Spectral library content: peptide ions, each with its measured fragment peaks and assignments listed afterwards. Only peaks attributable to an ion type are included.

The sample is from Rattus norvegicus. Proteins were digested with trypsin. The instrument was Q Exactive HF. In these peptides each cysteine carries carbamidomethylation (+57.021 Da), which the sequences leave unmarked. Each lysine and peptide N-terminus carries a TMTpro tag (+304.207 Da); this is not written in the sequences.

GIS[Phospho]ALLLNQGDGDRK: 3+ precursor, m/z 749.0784
305.214	22	intact tag
352.722	7	y3-H2O²⁺
362.236	12	b1
447.325	8	a2
451.320	38	y1
475.319	10	b2
544.341	13	b3-H3PO4
590.394	10	y2-NH3
607.420	100	y2
615.378	19	b4-H3PO4
710.402	9	y10²⁺
728.462	24	b5-H3PO4
779.469	56	y4
826.437	10	b5
841.547	20	b6-H3PO4
951.517	9	y6
954.630	9	b7-H3PO4
1193.619	16	y8
1306.701	10	y9
1368.779	13	b11-H3PO4
1419.785	9	y10
1540.828	11	b13-H3PO4
1603.904	10	y12
1672.925	7	y13-H3PO4
Posterior probability: 0.99